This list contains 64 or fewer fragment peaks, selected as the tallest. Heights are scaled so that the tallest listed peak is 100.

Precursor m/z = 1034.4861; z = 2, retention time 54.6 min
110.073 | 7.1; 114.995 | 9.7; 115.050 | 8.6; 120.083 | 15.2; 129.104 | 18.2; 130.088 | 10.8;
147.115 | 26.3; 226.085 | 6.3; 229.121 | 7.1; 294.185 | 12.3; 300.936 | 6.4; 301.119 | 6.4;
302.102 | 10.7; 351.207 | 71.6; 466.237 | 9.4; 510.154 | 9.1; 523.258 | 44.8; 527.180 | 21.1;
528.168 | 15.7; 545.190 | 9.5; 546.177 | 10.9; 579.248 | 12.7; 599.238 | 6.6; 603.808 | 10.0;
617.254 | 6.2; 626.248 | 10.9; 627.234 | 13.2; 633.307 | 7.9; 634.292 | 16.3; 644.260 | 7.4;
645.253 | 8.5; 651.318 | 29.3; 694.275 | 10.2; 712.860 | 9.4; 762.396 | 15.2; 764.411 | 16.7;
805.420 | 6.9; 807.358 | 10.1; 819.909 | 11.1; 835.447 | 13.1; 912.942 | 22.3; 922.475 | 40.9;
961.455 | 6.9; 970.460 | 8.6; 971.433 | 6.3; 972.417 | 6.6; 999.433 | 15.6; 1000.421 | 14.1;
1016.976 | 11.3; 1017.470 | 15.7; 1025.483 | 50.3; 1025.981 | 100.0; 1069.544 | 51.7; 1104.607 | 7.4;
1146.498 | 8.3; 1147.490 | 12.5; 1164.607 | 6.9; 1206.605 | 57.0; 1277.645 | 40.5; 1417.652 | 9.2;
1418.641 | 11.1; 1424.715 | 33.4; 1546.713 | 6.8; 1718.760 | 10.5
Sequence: ENGEDVFAHFSAIQGDGFK
Certainty: confident
Next best: none in contention
Modifications: none
Explained intensity: 80%
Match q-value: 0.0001
Observed mass: 2066.958 Da
Stretches of unproven order: E1-N2
Ion assignments: 110.07 [imm H] | 120.08 [imm F] | 129.10 [y1-H2O] | 130.09 [y1-NH3] | 147.12 [y1] | 226.09 [b2-H2O] | 294.19 [y2] | 301.12 [b3] | 302.10 [internal GED] | 351.21 [y3] | 466.24 [y4] | 523.26 [y5] | 527.18 [b5-H2O] | 528.17 [b5-NH3] | 545.19 [b5] | 603.81 [y11++] | 626.25 [b6-H2O] | 627.23 [b6-NH3] | 633.31 [y6-H2O] | 634.29 [y6-NH3] | 644.26 [b6] | 651.32 [y6] | 712.86 [y13++] | 762.40 [y14++] | 764.41 [y7] | 819.91 [y15++] | 835.45 [y8] | 912.94 [y17++] | 922.48 [y9] | 961.46 [y18-NH3++] | 971.43 [a9] | 999.43 [b9] | 1025.48 [precursor-H2O++] | 1025.98 [precursor-NH3++] | 1069.54 [y10] | 1146.50 [b10] | 1206.61 [y11] | 1277.65 [y12] | 1417.65 [b13] | 1424.72 [y13]

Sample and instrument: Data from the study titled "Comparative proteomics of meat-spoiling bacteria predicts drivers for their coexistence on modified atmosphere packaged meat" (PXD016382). Conditions of this sample: material: bacterial cells; medium: meat simulation medium; time: exponential growth phase. Digested with trypsin. MS instrument: Q Exactive HF-X | fragmentation: HCD.